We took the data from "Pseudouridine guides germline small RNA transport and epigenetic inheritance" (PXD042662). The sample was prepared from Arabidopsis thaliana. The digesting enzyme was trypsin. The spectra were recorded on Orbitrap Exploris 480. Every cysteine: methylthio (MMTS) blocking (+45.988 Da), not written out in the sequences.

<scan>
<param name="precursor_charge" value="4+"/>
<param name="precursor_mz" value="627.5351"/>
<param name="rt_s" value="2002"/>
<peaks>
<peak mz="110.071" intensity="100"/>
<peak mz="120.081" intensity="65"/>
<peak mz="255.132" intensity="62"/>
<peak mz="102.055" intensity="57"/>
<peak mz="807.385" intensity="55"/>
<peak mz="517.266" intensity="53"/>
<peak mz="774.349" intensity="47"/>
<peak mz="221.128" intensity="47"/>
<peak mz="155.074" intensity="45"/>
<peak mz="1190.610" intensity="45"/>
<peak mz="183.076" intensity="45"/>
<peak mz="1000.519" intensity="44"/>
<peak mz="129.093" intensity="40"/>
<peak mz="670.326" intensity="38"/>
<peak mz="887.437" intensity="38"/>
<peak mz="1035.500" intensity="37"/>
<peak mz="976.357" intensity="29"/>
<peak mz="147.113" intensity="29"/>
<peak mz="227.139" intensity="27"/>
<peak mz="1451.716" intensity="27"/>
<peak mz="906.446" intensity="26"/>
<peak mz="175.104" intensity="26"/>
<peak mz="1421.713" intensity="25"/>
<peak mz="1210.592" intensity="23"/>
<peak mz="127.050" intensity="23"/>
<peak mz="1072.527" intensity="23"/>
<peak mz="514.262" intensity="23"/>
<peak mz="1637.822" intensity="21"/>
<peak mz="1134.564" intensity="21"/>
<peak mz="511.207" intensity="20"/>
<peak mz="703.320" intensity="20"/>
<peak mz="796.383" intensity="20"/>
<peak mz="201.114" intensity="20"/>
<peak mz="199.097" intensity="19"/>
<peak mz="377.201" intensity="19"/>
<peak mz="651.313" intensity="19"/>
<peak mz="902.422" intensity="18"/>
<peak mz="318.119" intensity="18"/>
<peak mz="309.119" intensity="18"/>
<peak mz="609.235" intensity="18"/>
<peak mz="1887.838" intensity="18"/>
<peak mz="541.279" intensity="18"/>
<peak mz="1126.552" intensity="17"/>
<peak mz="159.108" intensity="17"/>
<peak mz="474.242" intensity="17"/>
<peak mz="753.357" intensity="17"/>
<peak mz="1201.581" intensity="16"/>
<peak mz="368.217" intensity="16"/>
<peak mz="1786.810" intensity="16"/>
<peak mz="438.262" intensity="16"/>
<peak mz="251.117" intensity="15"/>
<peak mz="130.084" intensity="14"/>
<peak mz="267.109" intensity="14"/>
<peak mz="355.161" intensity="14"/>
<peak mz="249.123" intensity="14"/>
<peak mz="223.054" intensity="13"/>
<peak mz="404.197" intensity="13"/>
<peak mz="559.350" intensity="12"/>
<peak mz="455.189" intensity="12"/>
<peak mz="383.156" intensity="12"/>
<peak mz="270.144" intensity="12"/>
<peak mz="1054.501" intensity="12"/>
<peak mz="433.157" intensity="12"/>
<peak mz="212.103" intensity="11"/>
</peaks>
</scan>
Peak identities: 147.113 -> y1, 377.201 -> y3, 514.262 -> y4, 651.313 -> y5, 902.422 -> y7, 1072.527 -> y9, 1201.581 -> y10, 1451.716 -> y12, 1637.822 -> y14, 1786.810 -> y15, 1887.838 -> y16, 130.084 -> y1-NH3, 249.123 -> y4-NH3^2+, 183.076 -> b2-H2O, 455.189 -> b5-H2O, 102.055 -> a1, 110.071 -> imm(H), 120.081 -> imm(F)
Top hit: EAGNTFTCSVLHEGLHNHHTEK
Est. probability: 99%
Theoretical neutral mass: 2506.1118 Da | Precursor mass error: -0.2 ppm | Cleavages seen: 11 of 21 | Termini: one end was not made by the enzyme